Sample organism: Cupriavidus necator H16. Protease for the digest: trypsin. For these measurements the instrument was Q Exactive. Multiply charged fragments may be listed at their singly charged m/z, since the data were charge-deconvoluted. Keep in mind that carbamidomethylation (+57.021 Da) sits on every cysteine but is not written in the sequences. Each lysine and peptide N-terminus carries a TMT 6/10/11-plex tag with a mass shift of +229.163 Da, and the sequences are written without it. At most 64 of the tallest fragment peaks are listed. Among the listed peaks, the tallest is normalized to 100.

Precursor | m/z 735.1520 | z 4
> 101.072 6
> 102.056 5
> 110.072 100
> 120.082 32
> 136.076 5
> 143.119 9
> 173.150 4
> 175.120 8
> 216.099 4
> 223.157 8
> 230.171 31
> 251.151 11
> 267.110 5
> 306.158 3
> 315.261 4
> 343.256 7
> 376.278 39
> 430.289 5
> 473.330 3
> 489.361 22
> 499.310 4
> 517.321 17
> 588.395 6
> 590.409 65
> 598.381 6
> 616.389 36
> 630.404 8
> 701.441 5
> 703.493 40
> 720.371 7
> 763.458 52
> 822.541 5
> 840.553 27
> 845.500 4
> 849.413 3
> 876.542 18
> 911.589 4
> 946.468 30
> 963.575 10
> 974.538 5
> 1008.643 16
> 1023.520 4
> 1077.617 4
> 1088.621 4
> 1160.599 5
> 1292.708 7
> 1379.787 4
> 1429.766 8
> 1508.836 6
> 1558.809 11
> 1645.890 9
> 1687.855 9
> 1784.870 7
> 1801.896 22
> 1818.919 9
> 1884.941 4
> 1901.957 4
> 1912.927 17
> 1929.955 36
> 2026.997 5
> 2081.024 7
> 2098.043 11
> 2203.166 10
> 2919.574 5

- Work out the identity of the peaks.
  110.07 Imm-H, 590.41 y3, 763.46 b5, 703.49 y4, 376.28 y1, 616.39 b4, 1929.96 b15, 120.08 Imm-F, 230.17 whole tag, 840.55 y5, 489.36 y2, 1801.90 b14, 876.54 b6, 1912.93 b15-NH3, 517.32 b3, 1008.64 y7, 2098.04 b17, 1558.81 b12, 251.15 internal-HL, 963.58 b7, 1687.86 b13, 1645.89 y12, 1429.77 b11, 223.16 internal-HL-CO, 1784.87 b14-NH3, 343.26 b1, 1292.71 b10, 2081.02 b17-NH3, 588.40 a4, 1508.84 y11, 101.07 Imm-Q, 598.38 b4-H2O, 2027.00 b16, 430.29 b2, 102.06 Imm-E, 822.54 y5-H2O, 267.11 internal-HE, 1901.96 a15, 911.59 y6, 315.26 a1, 216.10 internal-NT, 1077.62 b8, 1379.79 y10, 499.31 b3-H2O, 306.16 internal-PAH

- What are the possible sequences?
  LSSVFISNTNHEENQPAHLTLK
How sure: 99%

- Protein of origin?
  Electron transfer flavoprotein-ubiquinone oxidoreductase (fixC, Q0KC07), residues 464 to 485.